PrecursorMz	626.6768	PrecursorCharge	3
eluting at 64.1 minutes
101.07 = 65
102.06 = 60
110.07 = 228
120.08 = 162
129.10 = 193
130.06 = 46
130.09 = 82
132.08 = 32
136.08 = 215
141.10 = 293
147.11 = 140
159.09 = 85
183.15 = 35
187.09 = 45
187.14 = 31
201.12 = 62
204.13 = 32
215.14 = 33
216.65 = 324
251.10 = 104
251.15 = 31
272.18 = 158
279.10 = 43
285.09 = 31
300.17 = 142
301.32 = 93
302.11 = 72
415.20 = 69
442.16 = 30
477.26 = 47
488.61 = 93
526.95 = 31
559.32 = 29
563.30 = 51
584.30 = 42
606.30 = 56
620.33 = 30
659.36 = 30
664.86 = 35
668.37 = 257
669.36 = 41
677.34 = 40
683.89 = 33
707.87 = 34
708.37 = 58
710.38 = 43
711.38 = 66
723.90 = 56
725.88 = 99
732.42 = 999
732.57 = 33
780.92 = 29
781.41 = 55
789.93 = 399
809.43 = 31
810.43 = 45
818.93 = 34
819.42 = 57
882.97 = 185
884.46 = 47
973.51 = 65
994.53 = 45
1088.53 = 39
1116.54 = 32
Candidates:
1) IWDPIHRVALAEACRK, probability 0.99
Elemental formula: C84H136N26O21S; Precursor mass error: -0.4 ppm; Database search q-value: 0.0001; Precursor neutral mass: 1877.009 Da
Ion assignments:
102.06  Imm-E
110.07  Imm-H
129.10  y1-18
130.09  y1-17
147.11  y1
159.09  Imm-W
251.15  internal IH
272.18  a2
300.17  b2
302.11  internal WD
415.20  b3
477.26  y4
488.61  y13^3+
526.95  y14^3+
606.30  y5
677.34  y6
683.89  y12^2+
723.90  y13-17^2+
732.42  y13^2+
780.92  y14-18^2+
781.41  y14-17^2+
789.93  y14^2+
882.97  y15^2+

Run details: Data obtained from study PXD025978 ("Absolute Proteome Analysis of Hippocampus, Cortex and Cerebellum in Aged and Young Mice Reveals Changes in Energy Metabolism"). The sample was taken from Mus musculus. Conditions of this sample: strain: C57BL/10J; extract: SDS lysate, MED FASP LysC and trypsin digest. Digestion of the proteins employed trypsin. Fragment spectra were generated by HCD and measured on Q Exactive HF.